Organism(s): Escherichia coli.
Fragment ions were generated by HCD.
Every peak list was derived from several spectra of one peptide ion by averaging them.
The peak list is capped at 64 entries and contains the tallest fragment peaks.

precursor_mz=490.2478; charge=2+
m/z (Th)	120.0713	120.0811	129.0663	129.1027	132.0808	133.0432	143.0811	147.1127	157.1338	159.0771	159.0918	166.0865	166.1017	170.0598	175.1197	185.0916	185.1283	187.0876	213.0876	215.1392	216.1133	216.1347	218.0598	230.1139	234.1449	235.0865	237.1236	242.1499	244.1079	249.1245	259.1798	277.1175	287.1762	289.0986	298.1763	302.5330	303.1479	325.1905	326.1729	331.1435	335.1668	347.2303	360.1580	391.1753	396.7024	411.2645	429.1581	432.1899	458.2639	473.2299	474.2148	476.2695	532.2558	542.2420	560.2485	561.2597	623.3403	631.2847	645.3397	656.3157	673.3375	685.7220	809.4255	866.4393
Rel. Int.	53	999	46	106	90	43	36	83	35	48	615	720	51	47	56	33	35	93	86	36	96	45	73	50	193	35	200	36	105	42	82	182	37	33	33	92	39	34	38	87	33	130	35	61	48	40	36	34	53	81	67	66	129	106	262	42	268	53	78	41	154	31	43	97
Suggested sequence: (ac)-AGWFELSK
Estimated confidence: 0.99
Modified residues: acetylation on the N-terminus | Elemental formula: C47H66N10O13 | Monoisotopic mass: 978.4811 Da | Backbone bonds with an ion: 7 of 7 | Taxon: Escherichia coli | Residues the ladder does not order: none
Peak identities: 120.0811 (immonium F), 129.1027 (y1-H2O), 143.0811 (a2), 147.1127 (y1), 159.0918 (immonium W), 216.1347 (y2-H2O), 234.1449 (y2), 347.2303 (y3), 391.1753 (int GWF), 396.7024 (y6-NH3²⁺), 458.2639 (y4-H2O), 476.2695 (y4), 623.3403 (y5), 809.4255 (y6), 866.4393 (y7)